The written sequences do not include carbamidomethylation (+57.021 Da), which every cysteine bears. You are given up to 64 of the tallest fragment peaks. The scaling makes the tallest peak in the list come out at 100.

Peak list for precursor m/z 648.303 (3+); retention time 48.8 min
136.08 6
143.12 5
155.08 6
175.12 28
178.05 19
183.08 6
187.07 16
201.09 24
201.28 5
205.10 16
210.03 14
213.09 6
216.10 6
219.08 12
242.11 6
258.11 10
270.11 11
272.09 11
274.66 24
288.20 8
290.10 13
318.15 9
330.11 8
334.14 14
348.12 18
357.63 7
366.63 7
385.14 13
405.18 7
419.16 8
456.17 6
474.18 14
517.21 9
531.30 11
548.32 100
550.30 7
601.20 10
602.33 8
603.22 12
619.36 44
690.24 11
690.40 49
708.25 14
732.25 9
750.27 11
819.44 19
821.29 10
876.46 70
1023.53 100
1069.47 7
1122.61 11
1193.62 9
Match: (+42.01)-ASSDAEM(+15.99)AVFGEAAPYLR - 0.99
Modifications: acetylation on the N-terminus and oxidation on M7
Calculated monoisotopic mass: 1941.8778 Da
Bonds covered: 13 of 17
Residues whose order the peaks leave open: A1-S2, S3-A5, P15-Y16
Peak labels: 136.08 immonium Y, 175.12 y1, 183.08 b2-H2O, 187.07 int. DA, 201.09 b2, 205.10 int. FG, 219.08 int. M(+15.99)A, 258.11 int. GEA, 270.11 b3-H2O, 272.09 int. SSD-H2O, 274.66 y4^2+, 288.20 y2, 290.10 int. SSD, 318.15 int. M(+15.99)AV, 330.11 int. AEM(+15.99)-H2O, 334.14 int. FGE, 348.12 int. AEM(+15.99), 385.14 b4-H2O, 405.18 int. FGEA, 419.16 int. AEM(+15.99)A, 456.17 b5-H2O, 474.18 b5, 531.30 y4-NH3, 548.32 y4, 602.33 y5-NH3, 603.22 b6, 619.36 y5, 690.40 y6, 732.25 b7-H2O, 750.27 b7, 819.44 y7, 821.29 b8, 876.46 y8, 1023.53 y9, 1122.61 y10, 1193.62 y11

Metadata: Oven-cooked meat, solvent rinses, ammonium bicarbonate extraction, SDC in-solution trypsin digestion with DTT/IAA, ZipTip C18 desalting; nano-UHPLC C18 35-min gradient, Q Exactive Plus positive mode Top10 DDA. Recorded for this sample: extract: ammonium bicarbonate protein extract, tryptic digest. Digested with trypsin. Method used for fragmentation: HCD.